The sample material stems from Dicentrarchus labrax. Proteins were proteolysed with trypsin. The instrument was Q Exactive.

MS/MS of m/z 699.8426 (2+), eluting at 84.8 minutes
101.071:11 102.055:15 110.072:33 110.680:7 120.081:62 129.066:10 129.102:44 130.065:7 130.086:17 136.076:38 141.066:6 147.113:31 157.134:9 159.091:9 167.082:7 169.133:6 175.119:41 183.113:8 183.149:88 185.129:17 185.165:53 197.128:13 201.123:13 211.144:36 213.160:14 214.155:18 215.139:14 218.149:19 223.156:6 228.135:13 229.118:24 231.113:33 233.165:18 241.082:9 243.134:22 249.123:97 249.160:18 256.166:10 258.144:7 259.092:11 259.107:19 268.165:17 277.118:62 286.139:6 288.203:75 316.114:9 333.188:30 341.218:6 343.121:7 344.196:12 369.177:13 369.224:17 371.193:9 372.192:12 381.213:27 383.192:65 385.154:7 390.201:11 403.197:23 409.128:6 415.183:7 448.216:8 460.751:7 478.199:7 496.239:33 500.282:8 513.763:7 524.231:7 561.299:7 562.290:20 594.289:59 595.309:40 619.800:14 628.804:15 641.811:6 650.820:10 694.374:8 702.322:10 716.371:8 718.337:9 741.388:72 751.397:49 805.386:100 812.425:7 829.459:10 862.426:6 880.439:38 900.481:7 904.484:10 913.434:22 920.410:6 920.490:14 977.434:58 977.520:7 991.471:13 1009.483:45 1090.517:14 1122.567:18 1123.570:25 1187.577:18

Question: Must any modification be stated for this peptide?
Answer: No modifications to list.

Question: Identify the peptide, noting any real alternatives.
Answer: EFIEEGVVDYAK
Probability correct: 0.99

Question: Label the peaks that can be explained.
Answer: 102.055 -> a1 | 120.081 -> imm. F | 129.102 -> y1-18 | 130.086 -> y1-17 | 136.076 -> imm. Y | 147.113 -> y1 | 201.123 -> y2-17 | 218.149 -> y2 | 249.123 -> a2 | 256.166 -> int(GVV) | 259.107 -> b2-18 | 277.118 -> b2 | 286.139 -> int(EGV) | 316.114 -> int(EEG) | 371.193 -> int(GVVD) | 372.192 -> b3-18 | 381.213 -> y3 | 390.201 -> b3 | 415.183 -> int(EEGV) | 496.239 -> y4 | 595.309 -> y5 | 694.374 -> y6 | 751.397 -> y7 | 862.426 -> y8-18 | 880.439 -> y8 | 991.471 -> y9-18 | 1009.483 -> y9 | 1122.567 -> y10

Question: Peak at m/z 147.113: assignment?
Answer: Assignment for m/z 147.113: y1, i.e. the last residue (K), charge 1+.

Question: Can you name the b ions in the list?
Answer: b2 and b3.

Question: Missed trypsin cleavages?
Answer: Zero missed sites.

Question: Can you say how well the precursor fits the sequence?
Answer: Error -0.6 ppm vs. calculated m/z 699.8430.